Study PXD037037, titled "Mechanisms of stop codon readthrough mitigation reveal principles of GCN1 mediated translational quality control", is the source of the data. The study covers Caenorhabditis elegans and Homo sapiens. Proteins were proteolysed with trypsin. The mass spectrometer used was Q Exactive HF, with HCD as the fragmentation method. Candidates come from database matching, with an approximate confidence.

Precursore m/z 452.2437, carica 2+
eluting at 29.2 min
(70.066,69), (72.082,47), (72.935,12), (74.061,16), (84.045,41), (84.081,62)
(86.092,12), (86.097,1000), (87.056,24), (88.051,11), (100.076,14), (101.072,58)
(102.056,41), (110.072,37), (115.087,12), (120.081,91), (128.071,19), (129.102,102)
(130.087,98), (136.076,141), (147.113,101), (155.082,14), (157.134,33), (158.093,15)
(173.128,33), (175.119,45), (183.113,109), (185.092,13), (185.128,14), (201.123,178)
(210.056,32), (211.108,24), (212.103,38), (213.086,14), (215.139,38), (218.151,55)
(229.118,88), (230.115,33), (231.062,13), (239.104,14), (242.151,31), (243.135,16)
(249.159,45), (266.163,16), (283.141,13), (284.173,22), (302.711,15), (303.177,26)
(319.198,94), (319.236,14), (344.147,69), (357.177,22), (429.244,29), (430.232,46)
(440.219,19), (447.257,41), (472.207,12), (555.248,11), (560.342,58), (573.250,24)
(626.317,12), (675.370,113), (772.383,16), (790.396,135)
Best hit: LDDIQTAK
How sure: 99%
Modifications: none
Chemical formula: C38H66N10O15
Theoretical neutral mass: 902.4709 Da
Mass error: +2.1 ppm
Explained intensity: 69%
Backbone bonds with an ion: 7 of 7
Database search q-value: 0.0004
Neutral mass: 902.473 Da
Order taken from the database: none
Peaks accounted for:
74.061  imm(T)
84.045  imm(Q-NH3)
84.081  imm(K-NH3)
86.097  imm(L/I)
101.072  imm(Q)
129.102  y1-H2O
130.087  y1-NH3
147.113  y1
201.123  a2
211.108  b2-H2O
212.103  internal-QT-H2O
218.151  y2
229.118  b2
230.115  internal-QT
231.062  internal-DD
242.151  internal-IQ
319.198  y3
344.147  b3
357.177  internal-DIQ
429.244  y4-H2O
430.232  y4-NH3
447.257  y4
472.207  internal-DDIQ
560.342  y5
675.370  y6
772.383  y7-H2O
790.396  y7